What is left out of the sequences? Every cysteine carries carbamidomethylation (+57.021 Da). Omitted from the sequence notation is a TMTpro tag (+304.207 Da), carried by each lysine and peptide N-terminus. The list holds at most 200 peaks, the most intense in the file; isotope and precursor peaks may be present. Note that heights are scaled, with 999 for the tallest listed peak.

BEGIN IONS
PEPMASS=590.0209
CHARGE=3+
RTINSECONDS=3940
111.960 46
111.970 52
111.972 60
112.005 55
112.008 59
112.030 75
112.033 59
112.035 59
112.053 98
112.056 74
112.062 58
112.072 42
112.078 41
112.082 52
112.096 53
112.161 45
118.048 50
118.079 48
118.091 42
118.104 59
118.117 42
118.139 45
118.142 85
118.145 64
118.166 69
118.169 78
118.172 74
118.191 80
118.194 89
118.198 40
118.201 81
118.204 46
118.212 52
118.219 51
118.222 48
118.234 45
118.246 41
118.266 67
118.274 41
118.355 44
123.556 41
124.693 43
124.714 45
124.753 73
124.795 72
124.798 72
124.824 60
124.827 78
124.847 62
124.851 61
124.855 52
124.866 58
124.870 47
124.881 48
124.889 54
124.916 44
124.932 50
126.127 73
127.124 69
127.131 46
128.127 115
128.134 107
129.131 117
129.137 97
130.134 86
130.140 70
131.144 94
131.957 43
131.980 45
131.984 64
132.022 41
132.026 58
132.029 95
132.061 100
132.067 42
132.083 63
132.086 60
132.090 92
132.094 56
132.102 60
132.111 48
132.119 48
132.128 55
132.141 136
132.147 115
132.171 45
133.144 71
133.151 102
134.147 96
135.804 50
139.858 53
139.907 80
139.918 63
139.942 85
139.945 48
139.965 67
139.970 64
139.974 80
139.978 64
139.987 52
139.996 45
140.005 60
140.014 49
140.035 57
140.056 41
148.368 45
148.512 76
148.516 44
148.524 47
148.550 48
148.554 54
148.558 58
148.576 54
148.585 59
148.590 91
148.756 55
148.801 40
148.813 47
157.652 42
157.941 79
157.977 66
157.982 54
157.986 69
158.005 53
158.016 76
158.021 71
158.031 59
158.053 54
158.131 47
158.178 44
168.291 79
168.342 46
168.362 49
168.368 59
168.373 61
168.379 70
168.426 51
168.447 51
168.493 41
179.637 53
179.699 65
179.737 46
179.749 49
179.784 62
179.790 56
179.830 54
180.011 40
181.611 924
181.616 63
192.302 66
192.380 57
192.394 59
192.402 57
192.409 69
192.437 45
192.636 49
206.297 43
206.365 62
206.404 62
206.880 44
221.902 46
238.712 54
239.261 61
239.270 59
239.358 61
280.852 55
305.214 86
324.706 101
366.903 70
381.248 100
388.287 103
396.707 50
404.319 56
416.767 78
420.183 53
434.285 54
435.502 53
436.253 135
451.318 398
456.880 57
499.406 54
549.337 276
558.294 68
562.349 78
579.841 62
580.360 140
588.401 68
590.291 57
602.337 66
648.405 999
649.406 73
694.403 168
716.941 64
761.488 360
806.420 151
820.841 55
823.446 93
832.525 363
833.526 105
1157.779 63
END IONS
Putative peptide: MLVLALENEK
Match probability: 0.99
Alternative assignments: none
PTMs: only the fixed ones
Chemical formula: C67[13C]14H140N14[15N]4O22S
Precursor mass error: -3.0 ppm
Bond coverage: 9 of 9
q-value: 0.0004
Source protein: Shugoshin 1 (SGO1, Q5FBB7)
Position in protein: 63-72
Order not fixed by the main ion series: none
Fragment ions: 126.127: reporter ion; 127.124: reporter ion; 127.131: reporter ion; 128.127: reporter ion; 128.134: reporter ion; 129.131: reporter ion; 129.137: reporter ion; 130.134: reporter ion; 130.140: reporter ion; 131.144: reporter ion; 132.141: reporter ion; 132.147: reporter ion; 133.144: reporter ion; 133.151: reporter ion; 134.147: reporter ion; 305.214: tag ion; 436.253: b1; 451.318: y1; 549.337: b2; 562.349: y2-H2O; 580.360: y2; 648.405: b3; 649.406: b3 iso1; 694.403: y3; 761.488: b4; 806.420: y4-NH3; 823.446: y4; 832.525: b5; 833.526: b5 iso1

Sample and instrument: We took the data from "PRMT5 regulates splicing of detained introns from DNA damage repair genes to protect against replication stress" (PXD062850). The material is from Homo sapiens. Proteolysis: trypsin. The measurements used Orbitrap Eclipse as the mass spectrometer and HCD for fragmentation.